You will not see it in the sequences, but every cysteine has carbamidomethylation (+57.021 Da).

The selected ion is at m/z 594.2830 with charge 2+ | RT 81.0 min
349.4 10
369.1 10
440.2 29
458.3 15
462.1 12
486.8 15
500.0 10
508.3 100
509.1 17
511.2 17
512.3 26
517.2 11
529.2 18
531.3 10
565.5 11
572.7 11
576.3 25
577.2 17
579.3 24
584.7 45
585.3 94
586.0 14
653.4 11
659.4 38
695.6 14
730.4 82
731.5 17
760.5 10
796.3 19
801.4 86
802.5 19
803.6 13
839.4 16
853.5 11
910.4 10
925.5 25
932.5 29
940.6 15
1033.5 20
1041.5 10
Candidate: GPTMAAFYAMK
Certainty: almost certain
Modified residues: none
Formula: C54H82N12O14S2
Calculated monoisotopic mass: 1186.5515 Da
Matched intensity: 66%
Cleavages seen: 9 of 10
Protein: Succinyl-diaminopimelate desuccinylase (HNR31_000615, A0A7W0BXB9)
Measured neutral mass: 1186.551 Da
Fragment matches:
349.4: y3
512.3: y4
659.4: y5
730.4: y6
801.4: y7
932.5: y8
1033.5: y9
458.3: b5
529.2: b6
839.4: b8
910.4: b9
1041.5: b10
508.3: y9-H2O++
369.1: b4-H2O
440.2: b5-H2O
511.2: b6-H2O
585.3: prec-H2O++
731.5: y6 isotope
802.5: y7 isotope

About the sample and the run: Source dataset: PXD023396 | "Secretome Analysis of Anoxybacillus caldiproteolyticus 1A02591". Origin (species): Thermaerobacillus caldiproteolyticus. Conditions of this sample: strain: 1A02591; material: culture supernatant (secretome); medium: casein medium (0.3% casein, 0.2% yeast extract, artificial seawater, pH 7.5); time: 12 h growth at 55°C; extract: TCA/acetone precipitated proteins, trypsin digest; genome: JAEILW000000000. Proteolysis was carried out with trypsin. Which instrument and fragmentation? LTQ Orbitrap Elite and CID. Fragments were measured at unit resolution, so match them within 0.5 m/z.